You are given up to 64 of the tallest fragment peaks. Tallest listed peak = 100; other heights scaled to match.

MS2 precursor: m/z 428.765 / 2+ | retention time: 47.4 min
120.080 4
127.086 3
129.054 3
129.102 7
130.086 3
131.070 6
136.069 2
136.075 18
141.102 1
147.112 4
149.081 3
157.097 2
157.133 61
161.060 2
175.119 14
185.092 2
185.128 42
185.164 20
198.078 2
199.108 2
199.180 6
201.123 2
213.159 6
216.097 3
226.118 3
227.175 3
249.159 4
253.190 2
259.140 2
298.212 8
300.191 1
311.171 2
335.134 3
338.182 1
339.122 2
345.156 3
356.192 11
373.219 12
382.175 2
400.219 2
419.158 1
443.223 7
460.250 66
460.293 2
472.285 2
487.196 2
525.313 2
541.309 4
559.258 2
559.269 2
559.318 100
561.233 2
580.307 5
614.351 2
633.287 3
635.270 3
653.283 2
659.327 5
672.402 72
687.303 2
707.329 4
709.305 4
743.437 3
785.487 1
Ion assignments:
175.12 → y1 +R
373.22 → y3 +PT
460.25 → y4 +S
559.32 → y5 +V
672.40 → y6 +I
785.49 → y7 +L
185.13 → b2 +AL
298.21 → b3 +I
259.14 → y2-NH3
356.19 → y3-NH3
443.22 → y4-NH3
541.31 → y5-H2O
157.13 → a2
157.10 → SP-CO internal
185.09 → SP internal
185.16 → IV-CO internal
199.11 → PT internal
199.18 → LI-CO internal
213.16 → IV internal
227.18 → LI internal
300.19 → IVS internal
Proposed sequence: ALIVSPTR (prob. 0.99)
PTMs: none
Formula: C38H69N11O11
Theoretical neutral mass: 855.5178 Da

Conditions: Material from Marchantia polymorpha was analysed. Digestion of the proteins employed trypsin. The instrument in this experiment was Orbitrap Exploris 480; ions were fragmented by HCD.